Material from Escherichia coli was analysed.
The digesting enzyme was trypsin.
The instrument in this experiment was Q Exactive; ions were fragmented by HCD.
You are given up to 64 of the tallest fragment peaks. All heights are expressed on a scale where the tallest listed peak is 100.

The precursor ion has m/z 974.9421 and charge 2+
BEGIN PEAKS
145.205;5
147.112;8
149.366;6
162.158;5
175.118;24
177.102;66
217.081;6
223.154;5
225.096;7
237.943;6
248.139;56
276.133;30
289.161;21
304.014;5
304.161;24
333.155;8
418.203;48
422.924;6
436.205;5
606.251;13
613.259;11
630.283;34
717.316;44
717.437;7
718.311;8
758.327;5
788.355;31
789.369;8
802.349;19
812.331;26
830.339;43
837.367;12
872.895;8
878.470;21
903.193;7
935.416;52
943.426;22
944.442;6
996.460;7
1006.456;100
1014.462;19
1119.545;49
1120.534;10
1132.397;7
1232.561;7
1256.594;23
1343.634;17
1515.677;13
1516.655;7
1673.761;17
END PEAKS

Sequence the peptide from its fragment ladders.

In neutral form, the 2+ precursor at m/z 974.9421 has a mass of 1947.870 Da.

Series: y; read from: C-terminus; start: water plus a proton (19.018):
y1 175.118: +156.100 = R
y2 289.161: +114.043 = N
y3 418.203: +129.042 = E
y5 630.283: +212.080 = possibly D + P
y6 717.316: +87.033 = S
y7 788.355: +71.039 = A
y8 935.416: +147.061 = F
y9 1006.456: +71.040 = A
y10 1119.545: +113.089 = L/I
y11 1256.594: +137.049 = H
y12 1343.634: +87.040 = S
y14 1515.677: +172.043 = possibly D + G
y16 1673.761: +158.084 = possibly A + S, or G + T
Interval from the last y ion to the full peptide (MH+): 275.12 = possibly F + Q, or K + M(+15.99)

b series, reading in from the N-terminus, initial value a proton (1.007):
b2 276.133: +275.126 = possibly F + Q, or K + M(+15.99)
b3 333.155: +57.022 = G
b ion 606.251: +273.096 = possibly C(+57.02) + L/I, or S + W
b ion 830.339: +224.088 = possibly H + S
b ion 943.426: +113.087 = L/I
b ion 1014.462: +71.036 = A
b ion 1232.561: +218.099 = possibly A + F

Given the precursor mass, the b ion at 333.155 and the y ion at 1515.677 break bonds that are 101.05 apart: T

From these steps alone: [275.126 Da]GT[172.043 Da]SHLAFAS[212.080 Da]ENR. L stands for leucine or isoleucine, which have the same mass.

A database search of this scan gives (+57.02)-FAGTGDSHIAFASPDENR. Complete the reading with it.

The gap of 275.126 is (+57.02)-FA, calculated 275.127.
The gap of 172.043 is GD, calculated 172.048.
The gap of 212.080 is PD, calculated 212.080.
Its calculated mass is 1947.871 Da, and the precursor gives 1947.870.

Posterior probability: 85%
Peaks accounted for: 1006.456 -> y9; 177.102 -> a1; 248.139 -> a2; 935.416 -> y8; 1119.545 -> y10; 418.203 -> y3; 717.316 -> y6; 830.339 -> b8; 630.283 -> y5; 788.355 -> y7; 276.133 -> b2; 812.331 -> b8-H2O; 175.118 -> y1; 1256.594 -> y11; 943.426 -> b9; 289.161 -> y2; 802.349 -> a8; 1014.462 -> b10; 1673.761 -> y16; 1343.634 -> y12; 606.251 -> b6; 1515.677 -> y14; 837.367 -> y16^2; 613.259 -> y5-NH3; 872.895 -> y17^2; 333.155 -> b3; 1232.561 -> b12; 225.096 -> internal SH; 996.460 -> b10-H2O